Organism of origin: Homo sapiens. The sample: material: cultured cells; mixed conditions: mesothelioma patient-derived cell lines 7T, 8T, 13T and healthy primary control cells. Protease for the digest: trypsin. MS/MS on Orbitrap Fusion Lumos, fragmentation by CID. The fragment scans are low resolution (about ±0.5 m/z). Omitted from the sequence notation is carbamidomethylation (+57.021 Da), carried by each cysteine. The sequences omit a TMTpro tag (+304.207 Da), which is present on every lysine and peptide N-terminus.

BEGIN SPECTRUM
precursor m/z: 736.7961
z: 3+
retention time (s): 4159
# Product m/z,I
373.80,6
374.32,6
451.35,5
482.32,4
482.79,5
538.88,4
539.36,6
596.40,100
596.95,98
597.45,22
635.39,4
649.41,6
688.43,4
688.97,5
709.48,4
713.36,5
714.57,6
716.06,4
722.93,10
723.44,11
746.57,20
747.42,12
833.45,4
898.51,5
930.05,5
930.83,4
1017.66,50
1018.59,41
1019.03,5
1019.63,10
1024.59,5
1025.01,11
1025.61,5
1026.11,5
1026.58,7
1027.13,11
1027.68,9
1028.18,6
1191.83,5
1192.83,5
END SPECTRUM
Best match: KLLLDPSSPPTK
Conf.: 99%
Runners-up: none close
Error: -2.1 ppm
Bond coverage: 5 of 11
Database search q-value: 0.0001
Source protein: Ragulator complex protein LAMTOR1 (LAMTOR1, Q6IAA8)
Explained peaks: 373.80 [y_4++], 451.35 [y_1+], 596.40 [b_5++], 649.41 [y_3+], 688.43 [b_7++], 709.48 [a_1+], 722.93 [b_8-H2O++], 746.57 [y_4+], 747.42 [y_4+ iso1], 1017.66 [y_7+], 1018.59 [y_7+ iso1], 1191.83 [b_5+]